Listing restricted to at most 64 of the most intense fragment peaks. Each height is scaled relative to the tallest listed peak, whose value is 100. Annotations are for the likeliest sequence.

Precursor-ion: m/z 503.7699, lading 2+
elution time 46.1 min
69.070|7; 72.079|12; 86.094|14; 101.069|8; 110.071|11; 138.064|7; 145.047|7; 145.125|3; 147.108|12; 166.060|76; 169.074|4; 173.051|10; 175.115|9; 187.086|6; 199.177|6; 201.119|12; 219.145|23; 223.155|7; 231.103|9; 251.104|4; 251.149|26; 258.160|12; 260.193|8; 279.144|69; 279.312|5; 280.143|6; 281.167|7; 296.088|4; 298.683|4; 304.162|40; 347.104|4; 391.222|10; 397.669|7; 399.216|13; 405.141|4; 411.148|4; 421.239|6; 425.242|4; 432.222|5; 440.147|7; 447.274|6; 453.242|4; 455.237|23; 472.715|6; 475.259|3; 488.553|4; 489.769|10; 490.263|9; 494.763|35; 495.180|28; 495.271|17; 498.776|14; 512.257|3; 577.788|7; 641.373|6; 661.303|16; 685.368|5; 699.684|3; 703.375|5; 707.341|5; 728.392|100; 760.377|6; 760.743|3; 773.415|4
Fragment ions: 304.16 (y2 +ER) | 728.39 (y6) | 421.24 (y7++ +I) | 166.06 (b1 +(+27.99)-H) | 279.14 (b2 +I) | 475.26 (b4 +PV) | 703.38 (b6 +ID) | 685.37 (b6-H2O) | 138.06 (a1) | 251.15 (a2) | 494.76 (prec-H2O++) | 72.08 (imm(V)) | 86.09 (imm(L/I)) | 110.07 (imm(H))
Leading candidate: (+27.99)-HIPVIDER 0.75 / something else 0.25
Neutral mass: 1005.525 Da

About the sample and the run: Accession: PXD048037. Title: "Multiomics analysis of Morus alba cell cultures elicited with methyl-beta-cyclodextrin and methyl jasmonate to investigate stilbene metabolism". The sample was taken from Morus alba. Sample conditions: material: suspension culture cells; extract: total protein, phenol extraction, tryptic digest. Proteins were proteolysed with trypsin. Acquisition details: instrument 6550 iFunnel Q-TOF LC/MS, fragmentation CID.